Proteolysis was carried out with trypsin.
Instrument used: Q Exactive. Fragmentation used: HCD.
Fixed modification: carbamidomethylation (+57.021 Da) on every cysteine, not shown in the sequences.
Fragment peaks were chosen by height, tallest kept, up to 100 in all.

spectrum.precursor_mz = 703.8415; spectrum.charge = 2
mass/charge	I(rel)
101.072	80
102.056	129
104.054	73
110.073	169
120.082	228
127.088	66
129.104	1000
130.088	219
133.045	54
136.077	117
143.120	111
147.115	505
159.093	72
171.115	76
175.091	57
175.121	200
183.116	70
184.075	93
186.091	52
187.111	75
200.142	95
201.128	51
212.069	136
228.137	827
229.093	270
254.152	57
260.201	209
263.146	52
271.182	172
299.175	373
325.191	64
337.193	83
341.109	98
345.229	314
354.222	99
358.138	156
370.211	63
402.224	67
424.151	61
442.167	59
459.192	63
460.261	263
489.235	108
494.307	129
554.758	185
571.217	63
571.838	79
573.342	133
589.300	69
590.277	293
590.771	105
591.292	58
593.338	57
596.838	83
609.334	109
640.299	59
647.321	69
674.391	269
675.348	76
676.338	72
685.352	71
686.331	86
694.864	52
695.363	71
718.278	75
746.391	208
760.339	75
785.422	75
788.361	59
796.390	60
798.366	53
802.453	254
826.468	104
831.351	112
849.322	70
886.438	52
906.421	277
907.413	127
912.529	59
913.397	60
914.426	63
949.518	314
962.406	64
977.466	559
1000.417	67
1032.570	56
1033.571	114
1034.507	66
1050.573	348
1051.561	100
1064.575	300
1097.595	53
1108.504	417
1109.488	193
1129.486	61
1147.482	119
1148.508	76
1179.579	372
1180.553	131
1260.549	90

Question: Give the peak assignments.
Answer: y1 = 147.115 | y2 = 260.201 | y4 = 494.307 | y5 = 609.334 | y6 = 746.391 | y7 = 906.421 | y8 = 977.466 | y8 2+ = 489.235 | y9 = 1108.504 | y9 2+ = 554.758 | y10 2+ = 590.277 | b3 = 228.137 | b4 = 299.175 | b10 = 1000.417 | b11 = 1147.482 | b12 = 1260.549 | y1-H2O = 129.104 | y1-NH3 = 130.088 | b11-H2O = 1129.486 | a3 = 200.142 | a4 = 271.182 | M immonium = 104.054 | H immonium = 110.073 | F immonium = 120.082 | C(cam) immonium = 133.045

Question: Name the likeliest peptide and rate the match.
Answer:
#1 GGLAMACHDSFLK (99%)

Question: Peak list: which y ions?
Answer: y1, y2, y4, y5, y6, y7, y8, y9 and y10.